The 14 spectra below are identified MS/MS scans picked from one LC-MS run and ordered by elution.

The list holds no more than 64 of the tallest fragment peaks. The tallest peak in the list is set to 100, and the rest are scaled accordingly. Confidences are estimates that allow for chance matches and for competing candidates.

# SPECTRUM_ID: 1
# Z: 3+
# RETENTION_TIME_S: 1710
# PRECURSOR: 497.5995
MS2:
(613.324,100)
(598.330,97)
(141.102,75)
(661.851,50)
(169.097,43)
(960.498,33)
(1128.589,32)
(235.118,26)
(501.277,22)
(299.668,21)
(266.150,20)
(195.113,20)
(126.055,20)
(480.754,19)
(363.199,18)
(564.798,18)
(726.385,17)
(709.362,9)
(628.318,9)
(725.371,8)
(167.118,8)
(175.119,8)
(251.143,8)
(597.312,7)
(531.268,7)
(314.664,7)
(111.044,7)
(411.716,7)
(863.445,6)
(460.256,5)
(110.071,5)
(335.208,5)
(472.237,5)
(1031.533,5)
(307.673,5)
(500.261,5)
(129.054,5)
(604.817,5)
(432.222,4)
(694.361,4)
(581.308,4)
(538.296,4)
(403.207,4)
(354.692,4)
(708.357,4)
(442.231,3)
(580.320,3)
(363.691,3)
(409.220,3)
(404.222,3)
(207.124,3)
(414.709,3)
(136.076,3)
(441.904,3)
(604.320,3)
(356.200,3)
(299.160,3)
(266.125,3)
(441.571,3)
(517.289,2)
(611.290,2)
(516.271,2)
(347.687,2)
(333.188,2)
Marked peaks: y1 +R (175.119) | y3 +AS (333.188) | y4 +A (404.222) | y5 +P (501.277) | y5 2+ (251.143) | y6 +P (598.330) | y6 2+ (299.668) | y7 +Q (726.385) | y8 +H (863.445) | y9 +P (960.498) | y9 2+ (480.754) | y10 +A (1031.533) | y10 2+ (516.271) | y11 +P (1128.589) | y11 2+ (564.798) | y12 2+ +P (613.324) | y12 3+ (409.220) | y13 2+ +P (661.851) | y13 3+ (441.571) | b2 +AP (169.097) | b3 +P (266.150) | b4 +P (363.199) | b5 +P (460.256) | y6-H2O (580.320) | y6-NH3 (581.308) | y7-NH3 (709.362) | y7-H2O 2+ (354.692) | y9-NH3 2+ (472.237) | y12-H2O 2+ (604.320) | y12-NH3 2+ (604.817) | a2 (141.102) | a4 (335.208) | int(PP-CO) (167.118) | int(PP) (195.113) | int(PH-CO) (207.124) | int(PH) (235.118) | int(HQ) (266.125) | int(PAPH) (403.207) | int(PPAPH) (500.261) | int(PAPHQ) (531.268) | int(PPPAPH) (597.312) | int(PPAPHQ) (628.318) | immonium H (110.071) | y13 3+ 13C (441.904)
Proposed peptide: APPPPAPHQPPAASR - 0.99
Mods: none | Share of listed intensity explained: 88% | Residues whose order the peaks leave open: A1-P2, A13-S14

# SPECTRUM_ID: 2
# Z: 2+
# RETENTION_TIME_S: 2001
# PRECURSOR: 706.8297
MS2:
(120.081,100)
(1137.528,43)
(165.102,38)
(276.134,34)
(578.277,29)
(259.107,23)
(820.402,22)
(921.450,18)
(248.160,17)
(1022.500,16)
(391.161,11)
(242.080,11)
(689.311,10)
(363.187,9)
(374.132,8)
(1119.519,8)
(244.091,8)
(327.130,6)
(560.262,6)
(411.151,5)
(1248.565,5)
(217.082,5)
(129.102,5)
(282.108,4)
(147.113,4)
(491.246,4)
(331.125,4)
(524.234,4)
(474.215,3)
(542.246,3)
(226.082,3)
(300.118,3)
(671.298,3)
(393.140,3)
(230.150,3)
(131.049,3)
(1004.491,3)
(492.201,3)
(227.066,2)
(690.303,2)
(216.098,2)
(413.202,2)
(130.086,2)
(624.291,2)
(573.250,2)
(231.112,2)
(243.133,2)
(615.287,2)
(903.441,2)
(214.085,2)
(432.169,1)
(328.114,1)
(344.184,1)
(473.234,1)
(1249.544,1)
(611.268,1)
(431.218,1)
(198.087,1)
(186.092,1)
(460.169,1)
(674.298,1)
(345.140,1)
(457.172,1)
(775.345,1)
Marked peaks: y1 +K (147.113) | y2 +T (248.160) | y3 +D (363.187) | y4 +Q (491.246) | y5 +S (578.277) | y7 +LE (820.402) | y8 +T (921.450) | y9 +T (1022.500) | y10 +D (1137.528) | b2 +FQ (276.134) | b3 +D (391.161) | y1-H2O (129.102) | y1-NH3 (130.086) | y2-H2O (230.150) | y4-H2O (473.234) | y4-NH3 (474.215) | y5-H2O (560.262) | y8-H2O (903.441) | y9-H2O (1004.491) | y10-H2O (1119.519) | y11-NH3 (1248.565) | y11-H2O 2+ (624.291) | b2-NH3 (259.107) | b3-NH3 (374.132) | b6-NH3 (689.311) | int(SQ-H2O) (198.087) | int(SQ) (216.098) | int(DT) (217.082) | int(LE) (243.133) | int(QD) (244.091) | int(QDT-H2O) (327.130) | int(SQD) (331.125) | int(TLE) (344.184) | int(QDT) (345.140) | int(SQDT) (432.169) | int(ESQD) (460.169) | immonium F (120.081)
Proposed peptide: FQDTTLESQDTK - 0.99
Mods: none | Share of listed intensity explained: 80% | Residues whose order the peaks leave open: F1-Q2, L6-E7

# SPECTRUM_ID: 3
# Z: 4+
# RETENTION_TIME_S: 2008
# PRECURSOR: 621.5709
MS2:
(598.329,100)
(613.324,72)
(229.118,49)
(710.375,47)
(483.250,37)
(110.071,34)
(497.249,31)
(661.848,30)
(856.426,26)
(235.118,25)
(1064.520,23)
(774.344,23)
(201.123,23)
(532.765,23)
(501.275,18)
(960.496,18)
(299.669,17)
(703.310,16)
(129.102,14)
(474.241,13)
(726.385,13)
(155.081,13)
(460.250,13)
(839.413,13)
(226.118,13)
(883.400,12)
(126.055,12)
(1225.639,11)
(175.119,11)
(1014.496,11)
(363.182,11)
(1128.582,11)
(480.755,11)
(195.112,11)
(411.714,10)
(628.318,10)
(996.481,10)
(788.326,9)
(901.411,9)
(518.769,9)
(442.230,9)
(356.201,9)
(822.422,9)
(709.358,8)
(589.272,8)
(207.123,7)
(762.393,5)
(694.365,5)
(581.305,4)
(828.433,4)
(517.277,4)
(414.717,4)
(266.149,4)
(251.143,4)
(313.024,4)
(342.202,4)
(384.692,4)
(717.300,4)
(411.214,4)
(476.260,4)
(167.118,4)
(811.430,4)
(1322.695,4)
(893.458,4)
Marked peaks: y1 +R (175.119) | y5 (501.275) | y5 2+ (251.143) | y6 +P (598.329) | y6 2+ (299.669) | y7 +Q (726.385) | y9 +PH (960.496) | y9 2+ (480.755) | y11 +PA (1128.582) | y12 +P (1225.639) | y12 2+ (613.324) | y13 +P (1322.695) | y13 2+ (661.848) | y14 2+ +P (710.375) | b2 +PG (155.081) | b3 +A (226.118) | b6 +PHE (589.272) | b9 +GPL (856.426) | b10 2+ +H (497.249) | b11 +A (1064.520) | b11 2+ (532.765) | b16 2+ (762.393) | y7-NH3 (709.358) | y10-NH3 (1014.496) | a9 (828.433) | int(PP-CO) (167.118) | int(PP) (195.112) | int(PH-CO) (207.123) | int(PH) (235.118) | int(APP) (266.149) | int(PPAPHQ) (628.318) | immonium H (110.071)
Proposed peptide: PGAPHEGPLHAPPPPAPHQPPAASR - 0.99
Mods: none | Share of listed intensity explained: 64% | Residues whose order the peaks leave open: P1-G2, P4-E6, G7-L9, P15-A16, P17-H18, P21-S24

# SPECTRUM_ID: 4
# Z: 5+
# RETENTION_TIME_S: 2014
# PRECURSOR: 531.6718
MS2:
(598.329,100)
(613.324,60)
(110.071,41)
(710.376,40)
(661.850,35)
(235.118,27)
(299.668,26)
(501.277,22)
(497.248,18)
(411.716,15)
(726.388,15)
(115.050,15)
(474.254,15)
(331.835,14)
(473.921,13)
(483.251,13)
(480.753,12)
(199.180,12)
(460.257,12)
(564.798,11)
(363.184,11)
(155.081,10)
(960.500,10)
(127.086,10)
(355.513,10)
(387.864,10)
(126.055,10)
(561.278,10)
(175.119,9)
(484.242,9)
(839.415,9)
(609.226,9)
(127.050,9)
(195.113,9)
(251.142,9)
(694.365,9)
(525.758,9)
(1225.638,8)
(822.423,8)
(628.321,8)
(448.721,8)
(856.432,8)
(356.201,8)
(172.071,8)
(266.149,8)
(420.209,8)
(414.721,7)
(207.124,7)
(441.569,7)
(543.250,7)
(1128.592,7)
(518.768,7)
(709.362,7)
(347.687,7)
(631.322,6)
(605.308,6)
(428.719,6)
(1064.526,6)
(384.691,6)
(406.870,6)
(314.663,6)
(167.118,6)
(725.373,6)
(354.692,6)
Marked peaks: y1 +R (175.119) | y5 (501.277) | y5 2+ (251.142) | y6 +P (598.329) | y6 2+ (299.668) | y7 +Q (726.388) | y9 +PH (960.500) | y9 2+ (480.753) | y11 +PA (1128.592) | y11 2+ (564.798) | y12 +P (1225.638) | y12 2+ (613.324) | y13 2+ +P (661.850) | y13 3+ (441.569) | y14 2+ +P (710.376) | y14 3+ (473.921) | b2 +GG (115.050) | b3 +G (172.071) | y7-NH3 (709.362) | y7-H2O 2+ (354.692) | int(GP-CO) (127.086) | int(GP) (155.081) | int(PP-CO) (167.118) | int(PP) (195.113) | int(PH-CO) (207.124) | int(PH) (235.118) | int(APP) (266.149) | int(PPPPA) (460.257) | int(PPAPHQ) (628.321) | int(PHEGPL) (631.322) | immonium H (110.071) | y14 3+ 13C (474.254)
Proposed peptide: GGGPGAPHEGPLHAPPPPAPHQPPAASR - 0.90
Mods: none | Share of listed intensity explained: 67% | Residues whose order the peaks leave open: P4-A14, P18-A19, P20-H21, P24-S27

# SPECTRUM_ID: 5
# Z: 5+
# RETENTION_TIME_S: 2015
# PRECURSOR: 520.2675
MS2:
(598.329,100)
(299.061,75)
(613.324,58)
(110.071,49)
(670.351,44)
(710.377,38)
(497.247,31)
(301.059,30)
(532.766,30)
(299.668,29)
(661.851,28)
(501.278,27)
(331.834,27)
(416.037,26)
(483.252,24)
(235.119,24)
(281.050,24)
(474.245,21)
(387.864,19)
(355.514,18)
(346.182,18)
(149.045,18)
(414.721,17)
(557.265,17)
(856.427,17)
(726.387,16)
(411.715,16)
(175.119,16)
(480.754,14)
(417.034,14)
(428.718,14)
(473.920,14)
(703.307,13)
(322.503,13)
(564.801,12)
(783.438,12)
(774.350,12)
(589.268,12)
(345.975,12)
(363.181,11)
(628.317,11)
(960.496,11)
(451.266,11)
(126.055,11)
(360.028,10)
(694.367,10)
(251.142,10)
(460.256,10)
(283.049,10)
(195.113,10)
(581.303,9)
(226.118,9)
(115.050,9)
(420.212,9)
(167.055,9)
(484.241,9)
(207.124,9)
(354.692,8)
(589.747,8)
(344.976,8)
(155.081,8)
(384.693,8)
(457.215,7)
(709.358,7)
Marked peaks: y1 +R (175.119) | y5 (501.278) | y5 2+ (251.142) | y6 +P (598.329) | y6 2+ (299.668) | y7 +Q (726.387) | y9 +PH (960.496) | y9 2+ (480.754) | y11 2+ +PA (564.801) | y12 2+ +P (613.324) | y13 2+ +P (661.851) | y14 2+ +P (710.377) | y14 3+ (473.920) | b2 +GG (115.050) | y6-NH3 (581.303) | y7-NH3 (709.358) | y7-H2O 2+ (354.692) | int(PGA) (226.118) | int(PPPPA) (460.256) | int(PGAPHE) (589.268) | int(PPAPHQ) (628.317) | immonium H (110.071)
Proposed peptide: GGPGAPHEGPLHAPPPPAPHQPPAASR - 0.90
Mods: none | Share of listed intensity explained: 41% | Residues whose order the peaks leave open: P3-A13, P17-A18, P19-H20, P23-S26

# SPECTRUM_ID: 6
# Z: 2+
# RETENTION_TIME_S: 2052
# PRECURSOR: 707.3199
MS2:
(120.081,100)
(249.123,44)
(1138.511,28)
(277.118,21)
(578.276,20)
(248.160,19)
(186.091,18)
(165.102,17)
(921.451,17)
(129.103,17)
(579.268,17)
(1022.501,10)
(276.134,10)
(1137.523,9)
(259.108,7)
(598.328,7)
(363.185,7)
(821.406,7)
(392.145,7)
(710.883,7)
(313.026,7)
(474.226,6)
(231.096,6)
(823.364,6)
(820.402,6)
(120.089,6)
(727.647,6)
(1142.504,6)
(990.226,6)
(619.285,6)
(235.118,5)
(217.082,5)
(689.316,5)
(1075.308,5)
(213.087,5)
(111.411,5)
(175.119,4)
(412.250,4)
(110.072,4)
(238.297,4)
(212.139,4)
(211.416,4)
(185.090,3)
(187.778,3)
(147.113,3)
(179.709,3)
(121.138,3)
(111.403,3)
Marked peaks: y1 +K (147.113) | y2 +T (248.160) | y3 +D (363.185) | y5 +SQ (578.276) | y7 +LE (820.402) | y8 +T (921.451) | y9 +T (1022.501) | y10 +D (1137.523) | b2 +FQ(deam) (277.118) | b3 +D (392.145) | y1-H2O (129.103) | b2-H2O (259.108) | b6-H2O (689.316) | a2 (249.123) | int(DT) (217.082) | immonium F (120.081)
Proposed peptide: FQ(deam)DTTLESQDTK - 0.99
Mods: deamidation on Q2 | Share of listed intensity explained: 57% | Residues whose order the peaks leave open: F1-Q2, L6-E7, S8-Q9

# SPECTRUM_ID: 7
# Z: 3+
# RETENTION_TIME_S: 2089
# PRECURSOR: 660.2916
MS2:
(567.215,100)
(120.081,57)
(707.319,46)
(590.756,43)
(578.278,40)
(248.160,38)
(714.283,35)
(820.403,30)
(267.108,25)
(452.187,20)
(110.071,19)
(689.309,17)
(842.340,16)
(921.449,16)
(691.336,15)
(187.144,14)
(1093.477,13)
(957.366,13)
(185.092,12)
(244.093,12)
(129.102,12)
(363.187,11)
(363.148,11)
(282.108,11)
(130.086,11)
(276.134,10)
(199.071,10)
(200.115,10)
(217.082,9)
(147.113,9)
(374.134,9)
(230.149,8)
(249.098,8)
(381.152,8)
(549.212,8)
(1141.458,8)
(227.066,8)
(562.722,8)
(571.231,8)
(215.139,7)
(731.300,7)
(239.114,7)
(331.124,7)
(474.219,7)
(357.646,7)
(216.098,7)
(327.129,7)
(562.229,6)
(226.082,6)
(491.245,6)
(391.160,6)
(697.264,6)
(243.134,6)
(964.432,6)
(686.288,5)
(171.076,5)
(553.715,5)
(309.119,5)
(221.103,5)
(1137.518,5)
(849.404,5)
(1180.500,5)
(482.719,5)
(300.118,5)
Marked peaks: y1 +K (147.113) | y2 +T (248.160) | y3 +D (363.187) | y4 +Q (491.245) | y5 +S (578.278) | y6 +E (707.319) | y7 +L (820.403) | y8 +T (921.449) | y10 +DT (1137.518) | b2 +HE (267.108) | b3 +N (381.152) | b4 +A (452.187) | b5 +D (567.215) | b6 +F (714.283) | b6 2+ (357.646) | b7 +Q (842.340) | b8 +D (957.366) | y1-H2O (129.102) | y1-NH3 (130.086) | y2-H2O (230.149) | y4-NH3 (474.219) | y6-H2O (689.309) | b2-H2O (249.098) | b10-H2O (1141.458) | b10-H2O 2+ (571.231) | a2 (239.114) | a6 (686.288) | int(TL-CO) (187.144) | int(DT-H2O) (199.071) | int(TL) (215.139) | int(SQ) (216.098) | int(DT) (217.082) | int(EN-H2O) (226.082) | int(LE) (243.134) | int(EN) (244.093) | int(FQ) (276.134) | int(SQD) (331.124) | int(DFQ) (391.160) | immonium H (110.071) | immonium F (120.081)
Proposed peptide: HENADFQDTTLESQDTK - 0.99
Mods: none | Share of listed intensity explained: 76% | Residues whose order the peaks leave open: H1-E2

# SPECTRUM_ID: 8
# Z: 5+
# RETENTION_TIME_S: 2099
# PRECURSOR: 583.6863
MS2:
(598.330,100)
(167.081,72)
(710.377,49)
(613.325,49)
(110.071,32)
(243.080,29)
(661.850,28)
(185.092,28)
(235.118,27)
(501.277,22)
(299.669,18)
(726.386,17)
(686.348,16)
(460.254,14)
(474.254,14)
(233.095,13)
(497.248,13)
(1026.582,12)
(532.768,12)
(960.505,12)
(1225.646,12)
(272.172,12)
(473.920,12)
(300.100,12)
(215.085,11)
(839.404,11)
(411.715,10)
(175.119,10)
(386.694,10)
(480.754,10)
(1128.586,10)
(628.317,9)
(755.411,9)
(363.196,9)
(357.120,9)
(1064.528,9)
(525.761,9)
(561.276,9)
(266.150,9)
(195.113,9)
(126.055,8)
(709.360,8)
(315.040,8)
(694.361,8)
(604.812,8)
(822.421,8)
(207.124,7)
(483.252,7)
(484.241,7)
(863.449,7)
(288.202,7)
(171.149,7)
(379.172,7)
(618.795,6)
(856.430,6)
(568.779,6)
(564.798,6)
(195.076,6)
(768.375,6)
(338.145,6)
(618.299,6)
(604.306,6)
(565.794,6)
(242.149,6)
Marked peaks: y1 +R (175.119) | y5 (501.277) | y6 +P (598.330) | y6 2+ (299.669) | y7 +Q (726.386) | y8 +H (863.449) | y9 +P (960.505) | y9 2+ (480.754) | y11 +PA (1128.586) | y11 2+ (564.798) | y12 +P (1225.646) | y12 2+ (613.325) | y13 2+ +P (661.850) | y14 2+ +P (710.377) | y14 3+ (473.920) | y7-NH3 (709.360) | y12-NH3 2+ (604.812) | b2-H2O (243.080) | b3-H2O (300.100) | b4-H2O (357.120) | a2 (233.095) | int(PP) (195.113) | int(PH-CO) (207.124) | int(PH) (235.118) | int(APP) (266.150) | int(PPPPA) (460.254) | int(PPAPHQ) (628.317) | immonium H (110.071) | y14 3+ 13C (474.254)
Proposed peptide: EMGGGPGAPHEGPLHAPPPPAPHQPPAASR - 0.90
Mods: none | Share of listed intensity explained: 60% | Residues whose order the peaks leave open: E1-A16, P20-A21, P26-S29

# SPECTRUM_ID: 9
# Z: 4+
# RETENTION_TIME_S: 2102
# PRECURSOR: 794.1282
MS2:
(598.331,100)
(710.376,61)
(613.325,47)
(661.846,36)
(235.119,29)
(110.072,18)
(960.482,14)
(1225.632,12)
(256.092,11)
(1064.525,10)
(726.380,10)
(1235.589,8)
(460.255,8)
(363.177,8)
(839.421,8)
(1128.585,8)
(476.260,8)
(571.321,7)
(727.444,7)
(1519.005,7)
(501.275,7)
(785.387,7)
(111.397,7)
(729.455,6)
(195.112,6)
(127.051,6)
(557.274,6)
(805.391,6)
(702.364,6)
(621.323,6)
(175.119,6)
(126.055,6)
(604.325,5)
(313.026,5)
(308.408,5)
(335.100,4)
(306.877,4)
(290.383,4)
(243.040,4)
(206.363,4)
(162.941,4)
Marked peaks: y1 +R (175.119) | y5 (501.275) | y6 +P (598.331) | y7 +Q (726.380) | y9 +PH (960.482) | y11 +PA (1128.585) | y12 +P (1225.632) | y12 2+ (613.325) | y13 2+ +P (661.846) | y14 2+ +P (710.376) | y12-H2O 2+ (604.325) | int(PP) (195.112) | int(PH) (235.119) | int(PHQ) (363.177) | int(PPPPA) (460.255) | immonium H (110.072)
Proposed peptide: (carb)-SEEMGGGPGAPHEGPLHAPPPPAPHQPPAASR - 0.90
Mods: carbamylation on the N-terminus | Share of listed intensity explained: 71% | Residues whose order the peaks leave open: S1-A18, P22-A23, P24-H25, P28-S31

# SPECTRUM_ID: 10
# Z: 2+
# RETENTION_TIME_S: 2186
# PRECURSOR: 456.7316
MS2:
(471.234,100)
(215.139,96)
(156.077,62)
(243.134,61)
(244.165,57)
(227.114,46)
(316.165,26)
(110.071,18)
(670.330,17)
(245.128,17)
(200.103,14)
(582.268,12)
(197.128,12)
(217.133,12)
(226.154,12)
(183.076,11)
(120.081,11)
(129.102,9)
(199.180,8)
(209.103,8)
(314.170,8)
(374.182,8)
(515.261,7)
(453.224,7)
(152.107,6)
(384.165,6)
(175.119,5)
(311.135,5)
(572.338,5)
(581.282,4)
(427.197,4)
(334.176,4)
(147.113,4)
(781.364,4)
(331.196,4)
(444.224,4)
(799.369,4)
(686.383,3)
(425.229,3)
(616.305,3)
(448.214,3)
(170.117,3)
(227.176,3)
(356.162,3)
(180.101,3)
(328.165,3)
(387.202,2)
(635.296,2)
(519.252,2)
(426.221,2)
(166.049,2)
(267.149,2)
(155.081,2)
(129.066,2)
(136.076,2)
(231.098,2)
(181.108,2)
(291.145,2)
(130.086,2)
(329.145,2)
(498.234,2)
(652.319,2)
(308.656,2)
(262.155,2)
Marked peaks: y1 +H (156.077) | y2 +A (227.114) | y3 +F (374.182) | y4 +P (471.234) | y6 +AQ (670.330) | y7 +E (799.369) | b2 +LE (243.134) | b3 +A (314.170) | y2-H2O (209.103) | y4-H2O (453.224) | y5-NH3 (582.268) | y7-H2O (781.364) | a2 (215.139) | precursor-NH3 2+ (448.214) | int(AQ) (200.103) | int(PF-CO) (217.133) | int(PF) (245.128) | int(EAQ-H2O) (311.135) | int(PFA) (316.165) | int(EAQ) (329.145) | int(AQPF) (444.224) | immonium H (110.071) | immonium F (120.081)
Proposed peptide: LEAQPFAH - 0.99
Mods: none | Share of listed intensity explained: 71% | Residues whose order the peaks leave open: none

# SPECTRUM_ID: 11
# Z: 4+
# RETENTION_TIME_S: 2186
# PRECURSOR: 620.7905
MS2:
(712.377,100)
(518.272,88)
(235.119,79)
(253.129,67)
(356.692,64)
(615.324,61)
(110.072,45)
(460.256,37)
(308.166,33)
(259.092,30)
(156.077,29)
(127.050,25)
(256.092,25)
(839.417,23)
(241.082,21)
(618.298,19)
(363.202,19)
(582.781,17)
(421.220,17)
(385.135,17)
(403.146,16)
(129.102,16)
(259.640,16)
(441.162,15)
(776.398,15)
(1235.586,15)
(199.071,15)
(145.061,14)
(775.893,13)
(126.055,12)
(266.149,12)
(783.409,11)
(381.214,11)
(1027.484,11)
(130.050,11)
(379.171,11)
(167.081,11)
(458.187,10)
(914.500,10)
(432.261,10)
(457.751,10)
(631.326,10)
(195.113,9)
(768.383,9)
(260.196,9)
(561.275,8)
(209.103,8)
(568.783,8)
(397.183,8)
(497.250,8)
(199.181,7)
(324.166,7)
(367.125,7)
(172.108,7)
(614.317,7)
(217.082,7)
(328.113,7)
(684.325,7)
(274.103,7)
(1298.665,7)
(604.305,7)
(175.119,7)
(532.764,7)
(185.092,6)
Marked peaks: y1 +H (156.077) | y2 +P (253.129) | y3 +A (324.166) | y4 +P (421.220) | y5 +P (518.272) | y5 2+ (259.640) | y6 +P (615.324) | y6 2+ (308.166) | y7 +P (712.377) | y7 2+ (356.692) | y8 +A (783.409) | y15 2+ (775.893) | b2 +GS (145.061) | b3 +E (274.103) | b4 +E (403.146) | y2-H2O (235.119) | y13-H2O (1298.665) | b2-H2O (127.050) | b3-H2O (256.092) | b4-H2O (385.135) | int(PP) (195.113) | int(SE-H2O) (199.071) | int(HA) (209.103) | int(SE) (217.082) | int(EE-H2O) (241.082) | int(EE) (259.092) | int(APP) (266.149) | int(APPP) (363.202) | int(PPPPA) (460.256) | immonium H (110.072) | y15 2+ 13C (776.398)
Proposed peptide: GSEEMGGGPGAPHEGPLHAPPPPAPH - 0.90
Mods: none | Share of listed intensity explained: 73% | Residues whose order the peaks leave open: G1-S2, M5-A11, P12-H18

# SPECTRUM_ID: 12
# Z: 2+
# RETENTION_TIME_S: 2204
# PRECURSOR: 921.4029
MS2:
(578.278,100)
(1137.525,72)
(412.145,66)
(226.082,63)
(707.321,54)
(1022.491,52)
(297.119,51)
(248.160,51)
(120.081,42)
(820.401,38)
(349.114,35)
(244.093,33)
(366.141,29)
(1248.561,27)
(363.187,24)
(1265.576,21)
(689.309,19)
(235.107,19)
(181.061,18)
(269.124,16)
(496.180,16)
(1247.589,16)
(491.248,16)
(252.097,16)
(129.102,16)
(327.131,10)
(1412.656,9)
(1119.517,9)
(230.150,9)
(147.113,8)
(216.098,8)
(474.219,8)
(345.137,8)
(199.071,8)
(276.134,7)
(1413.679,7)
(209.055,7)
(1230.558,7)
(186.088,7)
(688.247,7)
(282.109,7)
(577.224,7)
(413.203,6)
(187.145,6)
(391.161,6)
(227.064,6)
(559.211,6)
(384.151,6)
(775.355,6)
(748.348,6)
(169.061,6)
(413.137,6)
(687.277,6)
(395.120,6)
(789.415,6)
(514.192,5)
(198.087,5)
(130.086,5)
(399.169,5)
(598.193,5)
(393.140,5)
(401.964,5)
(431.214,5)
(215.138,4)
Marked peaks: y1 +K (147.113) | y2 +T (248.160) | y3 +D (363.187) | y4 +Q (491.248) | y5 +S (578.278) | y6 +E (707.321) | y7 +L (820.401) | y9 +TT (1022.491) | y10 +D (1137.525) | y11 +Q (1265.576) | y12 +F (1412.656) | b2 +EN (244.093) | b5 +ADF (577.224) | y1-H2O (129.102) | y1-NH3 (130.086) | y2-H2O (230.150) | y4-NH3 (474.219) | y6-H2O (689.309) | y10-H2O (1119.517) | y11-H2O (1247.589) | y11-NH3 (1248.561) | b2-H2O (226.082) | b2-NH3 (227.064) | b3-H2O (297.119) | b4-H2O (412.145) | b5-H2O (559.211) | b6-H2O (687.277) | b6-NH3 (688.247) | a2 (216.098) | int(NA) (186.088) | int(TL-CO) (187.145) | int(TL) (215.138) | int(FQ) (276.134) | int(QDT-H2O) (327.131) | int(QDT) (345.137) | int(DFQ) (391.161) | int(DTTL) (431.214) | immonium F (120.081)
Proposed peptide: ENADFQDTTLESQDTK - 0.99
Mods: none | Share of listed intensity explained: 78% | Residues whose order the peaks leave open: E1-N2, A3-D4

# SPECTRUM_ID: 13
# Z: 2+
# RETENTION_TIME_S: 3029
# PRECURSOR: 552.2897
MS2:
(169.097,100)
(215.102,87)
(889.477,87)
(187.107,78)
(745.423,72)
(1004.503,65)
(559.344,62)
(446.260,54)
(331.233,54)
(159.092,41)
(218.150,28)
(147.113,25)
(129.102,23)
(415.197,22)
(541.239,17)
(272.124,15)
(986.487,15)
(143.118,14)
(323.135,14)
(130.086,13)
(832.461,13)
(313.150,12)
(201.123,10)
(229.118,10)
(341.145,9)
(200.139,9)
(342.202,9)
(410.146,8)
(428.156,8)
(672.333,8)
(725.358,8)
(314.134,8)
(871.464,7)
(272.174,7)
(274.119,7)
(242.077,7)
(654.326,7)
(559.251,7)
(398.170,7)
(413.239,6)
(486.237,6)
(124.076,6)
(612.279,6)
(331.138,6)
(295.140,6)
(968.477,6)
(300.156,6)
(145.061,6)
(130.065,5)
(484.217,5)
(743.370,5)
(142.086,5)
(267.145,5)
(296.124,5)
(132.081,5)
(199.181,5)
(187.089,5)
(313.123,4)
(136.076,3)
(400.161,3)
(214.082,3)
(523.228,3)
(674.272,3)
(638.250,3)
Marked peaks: y1 +K (147.113) | y2 +A (218.150) | y3 +L (331.233) | y4 +D (446.260) | y5 +L (559.344) | y6 +W (745.423) | y7 +S (832.461) | y8 +G (889.477) | y9 +D (1004.503) | b2 +VD (215.102) | b3 +G (272.124) | y1-H2O (129.102) | y1-NH3 (130.086) | y2-H2O (200.139) | y2-NH3 (201.123) | y8-H2O (871.464) | y9-H2O (986.487) | b4-H2O (341.145) | a2 (187.107) | int(GS) (145.061) | int(LD) (229.118) | int(SW) (274.119) | int(DLA) (300.156) | int(GSW) (331.138) | int(LDL) (342.202) | int(LDLA) (413.239) | int(WLD) (415.197) | immonium W (159.092)
Proposed peptide: VDGSWLDLAK - 0.99
Mods: none | Share of listed intensity explained: 72% | Residues whose order the peaks leave open: none

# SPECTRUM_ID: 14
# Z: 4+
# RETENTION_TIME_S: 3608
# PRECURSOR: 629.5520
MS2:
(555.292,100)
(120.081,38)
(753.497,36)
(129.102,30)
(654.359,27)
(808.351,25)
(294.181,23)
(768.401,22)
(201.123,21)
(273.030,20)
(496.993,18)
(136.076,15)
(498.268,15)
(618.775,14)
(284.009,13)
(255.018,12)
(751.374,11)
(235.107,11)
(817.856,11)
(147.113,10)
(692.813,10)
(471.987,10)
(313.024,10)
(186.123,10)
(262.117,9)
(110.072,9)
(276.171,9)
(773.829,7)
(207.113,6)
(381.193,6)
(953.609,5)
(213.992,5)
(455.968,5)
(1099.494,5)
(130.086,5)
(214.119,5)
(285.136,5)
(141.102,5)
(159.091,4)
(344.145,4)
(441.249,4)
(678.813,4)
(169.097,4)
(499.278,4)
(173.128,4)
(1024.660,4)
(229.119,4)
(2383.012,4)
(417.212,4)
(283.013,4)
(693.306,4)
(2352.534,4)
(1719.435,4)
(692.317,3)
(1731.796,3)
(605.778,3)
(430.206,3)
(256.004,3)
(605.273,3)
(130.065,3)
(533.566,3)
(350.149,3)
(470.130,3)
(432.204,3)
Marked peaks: y1 +K (147.113) | y2 +F (294.181) | y3 +F (441.249) | y4 +G (498.268) | y5 +G (555.292) | y6 +V (654.359) | y7 +N (768.401) | b9 (1099.494) | b10 2+ +H (618.775) | b11 2+ +F (692.317) | y1-H2O (129.102) | y1-NH3 (130.086) | y2-H2O (276.171) | y7-NH3 (751.374) | b5-NH3 (605.273) | b13-H2O 2+ (808.351) | int(SI-CO) (173.128) | int(NV-CO) (186.123) | int(SI) (201.123) | int(NV) (214.119) | int(GGF) (262.117) | int(FH) (285.136) | int(YW) (350.149) | int(FHF) (432.204) | immonium H (110.072) | immonium F (120.081) | immonium Y (136.076) | immonium W (159.091) | b11 2+ 13C (692.813)
Proposed peptide: KYWSGNSEFHFYSINVGGFFK picked at isotope +1 - 0.90
Mods: none | Share of listed intensity explained: 64% | Residues whose order the peaks leave open: K1-F9, Y12-I14

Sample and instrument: The sample was sourced from Homo sapiens. Method used for fragmentation: HCD.